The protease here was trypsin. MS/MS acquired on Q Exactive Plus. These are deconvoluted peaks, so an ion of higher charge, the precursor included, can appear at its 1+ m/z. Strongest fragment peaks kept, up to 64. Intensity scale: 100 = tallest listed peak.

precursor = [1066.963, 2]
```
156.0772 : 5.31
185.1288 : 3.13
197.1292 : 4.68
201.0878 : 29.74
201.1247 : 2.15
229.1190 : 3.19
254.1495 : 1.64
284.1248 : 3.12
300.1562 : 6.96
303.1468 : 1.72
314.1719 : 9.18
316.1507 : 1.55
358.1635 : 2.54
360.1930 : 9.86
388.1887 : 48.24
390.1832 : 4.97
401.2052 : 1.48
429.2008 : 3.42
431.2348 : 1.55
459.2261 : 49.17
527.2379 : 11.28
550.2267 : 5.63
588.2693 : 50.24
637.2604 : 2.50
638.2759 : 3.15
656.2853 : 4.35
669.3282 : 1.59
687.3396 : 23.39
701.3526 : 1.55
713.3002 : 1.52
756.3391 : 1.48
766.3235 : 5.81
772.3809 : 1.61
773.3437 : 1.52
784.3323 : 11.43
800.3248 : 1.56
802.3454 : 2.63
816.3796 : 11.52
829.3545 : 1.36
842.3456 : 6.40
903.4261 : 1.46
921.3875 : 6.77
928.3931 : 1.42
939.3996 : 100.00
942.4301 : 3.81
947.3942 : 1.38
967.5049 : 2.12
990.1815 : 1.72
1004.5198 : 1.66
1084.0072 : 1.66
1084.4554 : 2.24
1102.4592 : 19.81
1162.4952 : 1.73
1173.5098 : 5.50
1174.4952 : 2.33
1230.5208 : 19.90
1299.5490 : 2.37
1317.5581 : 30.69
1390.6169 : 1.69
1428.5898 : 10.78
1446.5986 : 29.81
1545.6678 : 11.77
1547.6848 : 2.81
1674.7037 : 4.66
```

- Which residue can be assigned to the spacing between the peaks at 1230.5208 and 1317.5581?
  Gap 87.0373: serine (S), residue mass 87.0320.

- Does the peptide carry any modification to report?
  Yes. The peptide carries the following: cyclisation to pyroglutamate on the N-terminus.

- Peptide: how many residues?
  It has 19 residues.

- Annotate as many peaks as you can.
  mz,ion
156.0772,y1
303.1468,y2
390.1832,y3
527.2379,y4
656.2853,y5
842.3456,y7
939.3996,y8
1102.4592,y9
1173.5098,y10
1230.5208,y11
1317.5581,y12
1446.5986,y13
1545.6678,y14
773.3437,y14++
1674.7037,y15
388.1887,b3
459.2261,b4
588.2693,b5
687.3396,b6
816.3796,b7
638.2759,y5-H2O
921.3875,y8-H2O
1084.4554,y9-H2O
1299.5490,y12-H2O
1428.5898,y13-H2O
669.3282,b6-H2O
942.4301,b9-H2O
360.1930,a3
185.1288,internal IA
201.0878,internal AE
201.1247,internal EV-CO
229.1190,internal EV
284.1248,internal PGE
300.1562,internal AEV
314.1719,internal IAE
316.1507,internal VES
358.1635,internal EVE
429.2008,internal AEVE
550.2267,internal PGEEH
637.2604,internal PGEEHS

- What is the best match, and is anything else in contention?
  (-17.03)-QYIAEVESGAYPGEEHSFH
Assignment confidence: 99%

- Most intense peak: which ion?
  m/z 939.3996 is y8: the last 8 residues (PGEEHSFH), charge 1+.